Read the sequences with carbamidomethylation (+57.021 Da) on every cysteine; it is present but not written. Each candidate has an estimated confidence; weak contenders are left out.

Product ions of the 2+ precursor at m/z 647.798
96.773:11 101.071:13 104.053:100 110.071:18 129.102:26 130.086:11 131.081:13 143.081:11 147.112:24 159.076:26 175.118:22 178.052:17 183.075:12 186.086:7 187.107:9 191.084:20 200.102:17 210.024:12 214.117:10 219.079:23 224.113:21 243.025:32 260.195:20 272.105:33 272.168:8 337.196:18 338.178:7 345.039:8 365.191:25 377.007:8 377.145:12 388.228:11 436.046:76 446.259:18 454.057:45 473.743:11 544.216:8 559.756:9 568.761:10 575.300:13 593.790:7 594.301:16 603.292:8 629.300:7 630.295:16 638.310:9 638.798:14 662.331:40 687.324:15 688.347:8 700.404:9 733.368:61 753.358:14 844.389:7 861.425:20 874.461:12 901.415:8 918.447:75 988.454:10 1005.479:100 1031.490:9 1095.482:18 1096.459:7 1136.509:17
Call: ASMSGQASEGELK
Est. probability: 99%
Other contenders: none found
Formula: C51H87N15O22S
Theoretical neutral mass: 1293.5871 Da
Explained intensity: 57%
Measured neutral mass: 1293.581 Da
Peptide ends: one end was not made by the enzyme
Order not fixed by the main ion series: A1-S2, G10-E11
Fragment assignments: 1005.479 [y10], 104.053 [imm M], 918.447 [y9], 733.368 [y7], 662.331 [y6], 272.105 [b3-H2O], 159.076 [b2], 129.102 [y1-H2O], 147.112 [y1], 219.079 [SM internal], 260.195 [y2], 191.084 [SM-CO internal], 861.425 [y8], 446.259 [y4], 1136.509 [y11], 200.102 [QA internal], 638.798 [p-H2O 2+], 101.071 [imm Q], 575.300 [y5], 131.081 [a2], 377.145 [b4], 130.086 [y1-NH3], 988.454 [y10-NH3], 568.761 [y11 2+], 559.756 [y11-H2O 2+], 544.216 [b6-H2O], 901.415 [y9-NH3], 186.086 [GQ internal]

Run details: Proteins were cut into peptides with trypsin. MS2 spectra: HCD, acquired on Q Exactive.